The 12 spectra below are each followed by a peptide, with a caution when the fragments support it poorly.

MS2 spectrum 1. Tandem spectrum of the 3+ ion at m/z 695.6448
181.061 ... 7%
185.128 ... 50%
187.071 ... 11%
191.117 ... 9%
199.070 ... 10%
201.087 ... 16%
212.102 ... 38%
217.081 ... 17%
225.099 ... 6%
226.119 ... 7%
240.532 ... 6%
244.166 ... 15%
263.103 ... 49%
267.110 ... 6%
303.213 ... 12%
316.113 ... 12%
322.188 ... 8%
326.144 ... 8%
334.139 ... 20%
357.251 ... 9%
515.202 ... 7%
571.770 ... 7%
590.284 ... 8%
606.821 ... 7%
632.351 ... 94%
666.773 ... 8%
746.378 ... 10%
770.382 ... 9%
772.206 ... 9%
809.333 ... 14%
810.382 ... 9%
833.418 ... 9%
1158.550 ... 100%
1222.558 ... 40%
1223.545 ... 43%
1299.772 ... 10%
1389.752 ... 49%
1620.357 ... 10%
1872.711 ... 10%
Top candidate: IAFDAESEPNNSSGSM(+15.99)EKR
Estimated confidence: 60%
Competing matches: anything else, 40%
Explained peaks: 185.128 is b2+, 303.213 is y2+, 746.378 is y7-CH4SO+, 810.382 is y7+, 1158.550 is y11-CH4SO+, 1222.558 is y11+

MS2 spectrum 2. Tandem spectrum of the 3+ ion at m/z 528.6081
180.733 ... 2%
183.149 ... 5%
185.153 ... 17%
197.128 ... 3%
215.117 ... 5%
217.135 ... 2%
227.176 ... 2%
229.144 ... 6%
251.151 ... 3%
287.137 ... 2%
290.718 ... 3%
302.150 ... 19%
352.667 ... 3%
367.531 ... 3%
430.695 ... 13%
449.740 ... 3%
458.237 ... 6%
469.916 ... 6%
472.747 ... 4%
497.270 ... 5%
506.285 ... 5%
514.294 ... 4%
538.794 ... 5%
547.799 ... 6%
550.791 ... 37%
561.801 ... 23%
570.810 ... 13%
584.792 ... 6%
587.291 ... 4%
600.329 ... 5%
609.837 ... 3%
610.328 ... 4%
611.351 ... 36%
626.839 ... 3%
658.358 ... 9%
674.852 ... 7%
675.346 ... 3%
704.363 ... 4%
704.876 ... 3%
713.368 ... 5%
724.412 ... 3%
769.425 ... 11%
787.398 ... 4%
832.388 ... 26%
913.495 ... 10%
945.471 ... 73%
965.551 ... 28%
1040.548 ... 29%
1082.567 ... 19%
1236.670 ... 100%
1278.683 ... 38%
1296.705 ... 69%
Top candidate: ASEPLLSPPPFGESR
Estimated confidence: 80%
Competing matches: anything else, 20%
Explained peaks: 302.150 is int. PFG, 600.329 is y11++, 611.351 is b6+, 704.363 is y13-H2O++, 713.368 is y13++, 1278.683 is y12-H2O+, 1296.705 is y12+

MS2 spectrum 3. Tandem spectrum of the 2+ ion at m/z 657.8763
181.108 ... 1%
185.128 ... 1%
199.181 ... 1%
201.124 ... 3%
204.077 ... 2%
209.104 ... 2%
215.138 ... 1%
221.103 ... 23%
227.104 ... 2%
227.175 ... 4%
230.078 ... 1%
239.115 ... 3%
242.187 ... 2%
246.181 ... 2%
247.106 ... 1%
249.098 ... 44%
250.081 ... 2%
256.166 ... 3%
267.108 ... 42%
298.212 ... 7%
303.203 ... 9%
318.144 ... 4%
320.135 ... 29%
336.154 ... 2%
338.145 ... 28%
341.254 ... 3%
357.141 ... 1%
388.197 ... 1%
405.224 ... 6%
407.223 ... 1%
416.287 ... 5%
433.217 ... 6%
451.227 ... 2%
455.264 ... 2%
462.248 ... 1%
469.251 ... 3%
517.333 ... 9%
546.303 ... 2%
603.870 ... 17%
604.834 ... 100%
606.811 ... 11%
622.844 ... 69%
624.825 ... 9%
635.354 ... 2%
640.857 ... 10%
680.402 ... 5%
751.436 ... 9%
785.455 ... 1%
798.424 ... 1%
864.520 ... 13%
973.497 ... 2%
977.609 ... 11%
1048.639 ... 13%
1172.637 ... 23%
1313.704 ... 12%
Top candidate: EHALLAYTLGVK
Estimated confidence: 99%
Competing matches: none
Calculated monoisotopic mass: 1313.7343 Da
Explained peaks: 181.108 is int. HA-CO, 185.128 is int. AL, 199.181 is int. LL-CO, 209.104 is int. HA, 215.138 is int. TL, 227.175 is int. LL, 239.115 is a2+, 246.181 is y2+, 249.098 is b2-H2O+, 267.108 is b2+, 298.212 is int. ALL, 303.203 is y3+, 318.144 is int. AYT-H2O, 320.135 is b3-H2O+, 336.154 is int. AYT, 338.145 is b3+, 416.287 is y4+, 433.217 is b4-H2O+, 451.227 is b4+, 517.333 is y5+, 546.303 is b5-H2O+, 635.354 is b6+, 680.402 is y6+, 751.436 is y7+, 798.424 is b7+, 864.520 is y8+, 977.609 is y9+, 1048.639 is y10+

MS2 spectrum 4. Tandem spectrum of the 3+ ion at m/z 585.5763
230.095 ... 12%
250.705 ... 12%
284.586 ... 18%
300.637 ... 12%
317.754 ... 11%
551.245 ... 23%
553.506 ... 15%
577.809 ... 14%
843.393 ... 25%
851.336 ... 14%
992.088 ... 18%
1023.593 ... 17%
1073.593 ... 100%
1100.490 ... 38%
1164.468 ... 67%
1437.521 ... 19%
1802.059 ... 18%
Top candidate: (+42.01)-AMTGSTPC(+57.02)SSM(+15.99)SNHTK
Estimated confidence: 60%
Competing matches: anything else, 40%
Explained peaks: 843.393 is y8-CH4SO+, 1164.468 is y10+

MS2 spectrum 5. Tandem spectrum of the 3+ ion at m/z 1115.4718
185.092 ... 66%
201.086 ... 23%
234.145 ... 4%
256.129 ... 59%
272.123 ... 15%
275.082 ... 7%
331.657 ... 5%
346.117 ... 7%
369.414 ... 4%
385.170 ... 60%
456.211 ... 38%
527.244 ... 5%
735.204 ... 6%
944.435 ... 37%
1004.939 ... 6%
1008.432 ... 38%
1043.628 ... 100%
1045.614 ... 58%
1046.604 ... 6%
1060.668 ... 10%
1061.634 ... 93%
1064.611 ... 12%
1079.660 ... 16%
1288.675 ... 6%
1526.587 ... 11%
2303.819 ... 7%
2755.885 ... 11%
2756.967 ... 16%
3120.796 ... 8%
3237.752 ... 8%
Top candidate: (+42.01)-AAAEAANC(+57.02)IMEVSC(+57.02)GQAESSEKPNAEDM(+15.99)TSK
Estimated confidence: 60%
Competing matches: anything else, 40%
Explained peaks: 185.092 is b2+, 234.145 is y2+, 256.129 is b3+, 272.123 is int. AAE, 346.117 is int. ANC(+57.02), 385.170 is b4+, 456.211 is b5+, 527.244 is b6+, 944.435 is y9-CH4SO+, 1008.432 is y9+

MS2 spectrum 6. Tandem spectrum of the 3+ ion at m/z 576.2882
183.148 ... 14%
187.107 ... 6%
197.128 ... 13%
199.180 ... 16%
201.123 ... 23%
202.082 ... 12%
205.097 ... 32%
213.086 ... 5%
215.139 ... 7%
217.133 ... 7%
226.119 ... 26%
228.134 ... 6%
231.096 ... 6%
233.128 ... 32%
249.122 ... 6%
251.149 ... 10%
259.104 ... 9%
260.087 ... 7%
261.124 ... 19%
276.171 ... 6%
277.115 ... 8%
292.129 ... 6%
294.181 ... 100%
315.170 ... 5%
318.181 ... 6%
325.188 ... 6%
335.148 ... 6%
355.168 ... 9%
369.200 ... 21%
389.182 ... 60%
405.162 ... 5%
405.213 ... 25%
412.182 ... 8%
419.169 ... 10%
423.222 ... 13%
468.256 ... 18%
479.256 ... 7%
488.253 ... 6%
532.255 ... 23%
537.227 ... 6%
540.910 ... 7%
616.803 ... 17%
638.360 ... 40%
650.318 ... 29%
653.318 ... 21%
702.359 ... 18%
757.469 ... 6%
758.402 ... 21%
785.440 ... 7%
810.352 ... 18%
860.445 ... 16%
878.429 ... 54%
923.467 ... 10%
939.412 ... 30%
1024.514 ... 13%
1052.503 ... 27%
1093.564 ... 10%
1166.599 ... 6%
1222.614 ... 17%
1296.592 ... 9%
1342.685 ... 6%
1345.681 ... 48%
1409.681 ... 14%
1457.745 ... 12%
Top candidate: FGIIM(+15.99)RDPQTEEFK
Estimated confidence: 99%
Competing matches: none
Calculated monoisotopic mass: 1725.8396 Da
Explained peaks: 205.097 is b2+, 276.171 is y2-H2O+, 294.181 is y2+, 318.181 is b3+, 405.213 is y3-H2O+, 419.169 is int. M(+15.99)RD, 423.222 is y3+, 532.255 is int. IM(+15.99)RD, 653.318 is y5+, 878.429 is y7+, 1296.592 is y10+, 1345.681 is y11-CH4SO+, 1409.681 is y11+

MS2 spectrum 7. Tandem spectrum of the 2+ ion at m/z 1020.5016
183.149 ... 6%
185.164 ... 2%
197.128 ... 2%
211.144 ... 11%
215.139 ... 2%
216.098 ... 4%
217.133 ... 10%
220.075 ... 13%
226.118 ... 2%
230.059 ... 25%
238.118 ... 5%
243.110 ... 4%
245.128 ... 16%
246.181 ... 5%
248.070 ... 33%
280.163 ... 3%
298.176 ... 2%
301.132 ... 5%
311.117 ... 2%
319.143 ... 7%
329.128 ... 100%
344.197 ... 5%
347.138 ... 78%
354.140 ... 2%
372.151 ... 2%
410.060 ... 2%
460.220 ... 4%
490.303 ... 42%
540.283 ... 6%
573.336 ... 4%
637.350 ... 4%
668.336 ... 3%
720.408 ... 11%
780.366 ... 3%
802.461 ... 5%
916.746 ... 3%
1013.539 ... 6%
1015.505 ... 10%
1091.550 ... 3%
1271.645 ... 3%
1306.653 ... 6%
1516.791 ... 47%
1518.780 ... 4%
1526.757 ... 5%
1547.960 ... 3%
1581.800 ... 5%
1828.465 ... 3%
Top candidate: C(+57.02)SVLPLSQNQEFM(+15.99)PFVK
Estimated confidence: 90%
Competing matches: none
Calculated monoisotopic mass: 2038.9856 Da
Explained peaks: 183.149 is int. LP-CO, 211.144 is int. LP, 216.098 is int. SQ, 217.133 is int. PF-CO, 220.075 is a2+, 230.059 is b2-H2O+, 243.110 is int. QN, 245.128 is int. PF, 246.181 is y2+, 248.070 is b2+, 298.176 is int. PLS, 319.143 is a3+, 329.128 is b3-H2O+, 344.197 is int. PFV, 347.138 is b3+, 354.140 is int. NQE-H2O, 372.151 is int. NQE, 460.220 is b4+, 490.303 is y4+, 573.336 is y5-CH4SO+, 668.336 is int. PLSQNQ, 720.408 is y6-CH4SO+, 1091.550 is y9-CH4SO+

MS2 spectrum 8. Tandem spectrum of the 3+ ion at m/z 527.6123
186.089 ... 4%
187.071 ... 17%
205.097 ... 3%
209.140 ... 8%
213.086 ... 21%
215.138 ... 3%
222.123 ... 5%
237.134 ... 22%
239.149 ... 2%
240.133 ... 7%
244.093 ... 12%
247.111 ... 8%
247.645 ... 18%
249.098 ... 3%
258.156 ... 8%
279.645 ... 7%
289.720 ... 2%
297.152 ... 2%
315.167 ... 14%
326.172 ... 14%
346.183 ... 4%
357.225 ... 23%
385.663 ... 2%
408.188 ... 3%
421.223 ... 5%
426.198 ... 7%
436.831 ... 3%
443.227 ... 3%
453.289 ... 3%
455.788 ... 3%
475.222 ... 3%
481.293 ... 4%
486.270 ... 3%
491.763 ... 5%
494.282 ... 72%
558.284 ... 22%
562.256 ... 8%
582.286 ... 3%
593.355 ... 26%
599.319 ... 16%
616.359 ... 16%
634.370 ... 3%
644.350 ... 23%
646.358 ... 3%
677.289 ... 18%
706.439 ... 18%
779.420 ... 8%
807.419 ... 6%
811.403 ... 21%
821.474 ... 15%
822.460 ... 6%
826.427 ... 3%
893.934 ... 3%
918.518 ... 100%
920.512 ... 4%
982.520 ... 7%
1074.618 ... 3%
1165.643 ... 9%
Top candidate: KQGEGVPDLVHVM(+15.99)R
Estimated confidence: 90%
Competing matches: none
Calculated monoisotopic mass: 1579.8141 Da
Explained peaks: 239.149 is b2-H2O+, 240.133 is b2-NH3+, 247.645 is y4-CH4SO++, 258.156 is y2-CH4SO+, 279.645 is y4++, 357.225 is y3-CH4SO+, 421.223 is y3+, 426.198 is b4-NH3+, 443.227 is b4+, 491.763 is y8++, 494.282 is y4-CH4SO+, 558.284 is y4+, 582.286 is b6-NH3+, 593.355 is y5-CH4SO+, 599.319 is b6+, 706.439 is y6-CH4SO+, 811.403 is b8+, 918.518 is y8-CH4SO+, 982.520 is y8+

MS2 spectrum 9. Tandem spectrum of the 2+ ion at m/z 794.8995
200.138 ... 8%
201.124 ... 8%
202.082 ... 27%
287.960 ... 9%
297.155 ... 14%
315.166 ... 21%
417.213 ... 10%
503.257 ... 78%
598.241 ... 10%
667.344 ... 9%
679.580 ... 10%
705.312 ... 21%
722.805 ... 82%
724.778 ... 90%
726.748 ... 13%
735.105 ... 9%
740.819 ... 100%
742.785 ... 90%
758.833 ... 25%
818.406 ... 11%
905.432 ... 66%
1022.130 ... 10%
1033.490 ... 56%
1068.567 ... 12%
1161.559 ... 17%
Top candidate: AAATGAVAASAASGQAEGK
Estimated confidence: 60%
Competing matches: anything else, 40%
Explained peaks: 297.155 is b4-H2O+, 315.166 is b4+, 818.406 is y9+, 905.432 is y10+

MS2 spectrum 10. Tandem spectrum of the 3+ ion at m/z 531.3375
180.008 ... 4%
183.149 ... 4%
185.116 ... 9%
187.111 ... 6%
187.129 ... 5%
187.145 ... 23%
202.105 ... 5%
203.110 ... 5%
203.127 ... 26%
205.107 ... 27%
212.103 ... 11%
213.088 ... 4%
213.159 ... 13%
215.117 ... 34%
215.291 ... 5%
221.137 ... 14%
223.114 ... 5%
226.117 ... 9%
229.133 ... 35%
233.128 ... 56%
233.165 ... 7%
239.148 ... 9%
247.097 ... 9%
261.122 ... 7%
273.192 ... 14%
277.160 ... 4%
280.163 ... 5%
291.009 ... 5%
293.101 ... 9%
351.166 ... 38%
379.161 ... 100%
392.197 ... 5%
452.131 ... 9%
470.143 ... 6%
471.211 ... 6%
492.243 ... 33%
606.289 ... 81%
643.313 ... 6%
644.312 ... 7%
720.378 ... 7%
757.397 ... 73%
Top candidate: MKPPVIPFVPLILK
Estimated confidence: 60%
Competing matches: anything else, 40%
Explained peaks: 187.145 is y3++, 277.160 is b5++

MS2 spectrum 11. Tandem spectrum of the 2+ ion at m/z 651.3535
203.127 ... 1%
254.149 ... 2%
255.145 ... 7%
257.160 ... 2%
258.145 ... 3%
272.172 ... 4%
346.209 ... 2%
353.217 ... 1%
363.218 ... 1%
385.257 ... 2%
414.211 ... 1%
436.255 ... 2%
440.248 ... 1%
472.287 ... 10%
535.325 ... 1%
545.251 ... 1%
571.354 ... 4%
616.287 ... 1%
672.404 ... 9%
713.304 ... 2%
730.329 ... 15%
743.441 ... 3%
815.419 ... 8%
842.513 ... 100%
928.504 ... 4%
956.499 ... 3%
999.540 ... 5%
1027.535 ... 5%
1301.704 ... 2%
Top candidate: unknown

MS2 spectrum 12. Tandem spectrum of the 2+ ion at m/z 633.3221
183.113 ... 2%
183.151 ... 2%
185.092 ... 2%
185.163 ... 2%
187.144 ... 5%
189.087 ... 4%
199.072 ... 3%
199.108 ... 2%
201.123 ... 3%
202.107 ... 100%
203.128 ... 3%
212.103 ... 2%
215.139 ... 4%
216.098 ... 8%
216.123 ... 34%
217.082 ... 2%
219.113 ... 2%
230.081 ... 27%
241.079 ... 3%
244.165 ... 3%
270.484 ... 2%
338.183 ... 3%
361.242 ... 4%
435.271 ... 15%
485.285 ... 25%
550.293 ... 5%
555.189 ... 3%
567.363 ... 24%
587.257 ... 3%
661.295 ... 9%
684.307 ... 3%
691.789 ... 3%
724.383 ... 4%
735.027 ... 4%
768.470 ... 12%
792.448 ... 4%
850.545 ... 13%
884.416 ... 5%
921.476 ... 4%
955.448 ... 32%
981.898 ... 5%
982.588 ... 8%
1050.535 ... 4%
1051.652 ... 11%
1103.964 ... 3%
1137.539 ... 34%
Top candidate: KSEEEIDFLR
Estimated confidence: 90%
Competing matches: none
Calculated monoisotopic mass: 1264.6299 Da
Explained peaks: 199.108 is b2-NH3+, 435.271 is y3+, 550.293 is y4+, 921.476 is y7+, 1137.539 is y9+

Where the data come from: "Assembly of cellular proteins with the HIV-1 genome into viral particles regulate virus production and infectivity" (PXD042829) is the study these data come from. The sample originates from Homo sapiens. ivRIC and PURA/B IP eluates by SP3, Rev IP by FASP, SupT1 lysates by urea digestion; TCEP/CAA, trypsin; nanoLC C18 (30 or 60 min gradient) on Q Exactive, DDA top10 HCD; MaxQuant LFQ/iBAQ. The protease here was trypsin. Analysis was carried out on Q Exactive. Fragment peaks have been charge-reduced to 1+ wherever their charge could be determined.